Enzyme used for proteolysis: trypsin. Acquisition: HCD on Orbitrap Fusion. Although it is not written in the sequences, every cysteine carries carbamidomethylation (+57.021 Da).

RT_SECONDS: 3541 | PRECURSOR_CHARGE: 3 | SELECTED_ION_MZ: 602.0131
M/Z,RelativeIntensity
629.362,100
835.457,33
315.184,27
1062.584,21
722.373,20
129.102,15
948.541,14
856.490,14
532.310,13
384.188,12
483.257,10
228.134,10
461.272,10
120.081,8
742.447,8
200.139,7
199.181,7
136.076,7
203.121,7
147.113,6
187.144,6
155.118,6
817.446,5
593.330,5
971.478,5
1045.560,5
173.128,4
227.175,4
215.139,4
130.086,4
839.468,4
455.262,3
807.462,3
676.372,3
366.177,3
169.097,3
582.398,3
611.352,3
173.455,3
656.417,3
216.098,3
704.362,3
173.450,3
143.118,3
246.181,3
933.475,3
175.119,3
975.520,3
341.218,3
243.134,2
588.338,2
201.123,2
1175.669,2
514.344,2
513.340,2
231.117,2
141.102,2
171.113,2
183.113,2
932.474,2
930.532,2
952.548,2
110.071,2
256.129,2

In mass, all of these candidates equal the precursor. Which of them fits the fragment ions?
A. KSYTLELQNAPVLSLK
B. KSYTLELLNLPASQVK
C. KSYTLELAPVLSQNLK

Option: B; peptide: KSYTLELLNLPASQVK.

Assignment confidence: 99%
Fragment assignments: 129.102: y(1)-18 | 130.086: y(1)-17 | 136.076: immonium Y | 141.102: int PA-28 | 147.113: y(1) | 169.097: int PA | 187.144: int TL-28 | 199.181: int LL-28 | 200.139: int LN-28 | 215.139: int TL | 216.098: int SQ | 227.175: int LL | 228.134: int LN | 243.134: int LE | 246.181: y(2) | 256.129: int PAS | 315.184: y(6)^2 | 341.218: int LLN | 384.188: int PASQ | 461.272: y(4) | 483.257: int PASQV | 532.310: y(5) | 588.338: b(10)^2 | 593.330: b(5) | 611.352: y(6)-18 | 629.362: y(6) | 704.362: b(6)-18 | 722.373: b(6) | 742.447: y(7) | 807.462: a(7) | 817.446: b(7)-18 | 835.457: b(7) | 839.468: y(8)-17 | 856.490: y(8) | 930.532: b(8)-18 | 948.541: b(8) | 952.548: y(9)-17 | 1045.560: b(9)-17 | 1062.584: b(9) | 1175.669: b(10)